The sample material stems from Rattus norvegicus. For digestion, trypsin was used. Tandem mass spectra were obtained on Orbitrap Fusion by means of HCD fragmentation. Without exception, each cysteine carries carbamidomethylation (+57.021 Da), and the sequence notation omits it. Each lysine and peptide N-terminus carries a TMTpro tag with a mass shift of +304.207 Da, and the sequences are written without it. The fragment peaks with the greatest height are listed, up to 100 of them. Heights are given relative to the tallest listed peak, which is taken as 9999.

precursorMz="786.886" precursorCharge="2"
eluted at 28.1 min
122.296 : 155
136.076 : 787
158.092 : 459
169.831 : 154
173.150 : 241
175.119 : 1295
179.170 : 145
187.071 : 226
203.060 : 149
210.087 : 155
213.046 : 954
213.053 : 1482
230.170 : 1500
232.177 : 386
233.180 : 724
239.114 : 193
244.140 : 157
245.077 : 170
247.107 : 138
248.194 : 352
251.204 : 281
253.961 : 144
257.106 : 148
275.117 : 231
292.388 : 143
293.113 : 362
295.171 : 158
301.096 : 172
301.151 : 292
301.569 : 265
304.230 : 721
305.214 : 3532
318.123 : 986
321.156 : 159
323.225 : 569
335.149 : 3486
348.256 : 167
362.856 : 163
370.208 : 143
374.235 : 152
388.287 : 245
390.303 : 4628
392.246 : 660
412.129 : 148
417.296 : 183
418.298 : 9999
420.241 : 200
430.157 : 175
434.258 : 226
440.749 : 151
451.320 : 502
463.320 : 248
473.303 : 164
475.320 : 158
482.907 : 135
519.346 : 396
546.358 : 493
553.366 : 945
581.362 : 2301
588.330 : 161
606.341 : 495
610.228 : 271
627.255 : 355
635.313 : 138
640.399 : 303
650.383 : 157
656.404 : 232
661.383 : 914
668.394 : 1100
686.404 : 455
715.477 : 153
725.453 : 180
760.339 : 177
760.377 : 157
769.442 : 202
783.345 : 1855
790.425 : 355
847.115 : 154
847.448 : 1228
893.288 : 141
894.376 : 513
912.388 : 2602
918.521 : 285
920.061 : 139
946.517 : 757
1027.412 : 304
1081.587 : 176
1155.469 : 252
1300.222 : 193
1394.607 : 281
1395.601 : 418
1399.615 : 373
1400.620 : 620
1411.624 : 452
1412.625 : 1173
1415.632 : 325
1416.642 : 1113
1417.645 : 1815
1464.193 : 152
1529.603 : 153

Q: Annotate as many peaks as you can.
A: 136.076 is imm. Y | 158.092 is y1-NH3 | 175.119 is y1 | 187.071 is EG internal | 245.077 is DE internal | 293.113 is YE internal | 305.214 is tag ion | 318.123 is y2-NH3 | 335.149 is y2 | 390.303 is a1 | 418.298 is b1 | 430.157 is QDEG internal | 546.358 is b2 | 610.228 is y4-NH3 | 627.255 is y4 | 661.383 is b3 | 783.345 is y6 | 790.425 is b4 | 847.448 is b5 | 894.376 is y7-H2O | 912.388 is y7 | 918.521 is a6 | 946.517 is b6 | 1027.412 is y8 | 1155.469 is y9

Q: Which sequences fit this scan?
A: LQDEGVYECR
Match confidence: 99%

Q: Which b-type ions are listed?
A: b1, b2, b3, b4, b5 and b6.

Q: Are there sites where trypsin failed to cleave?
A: It has none.

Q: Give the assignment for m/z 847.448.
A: It is b5 at m/z 847.448: the first 5 residues (LQDEG), charge 1+.

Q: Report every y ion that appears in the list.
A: y1, y2, y4, y6, y7, y8 and y9.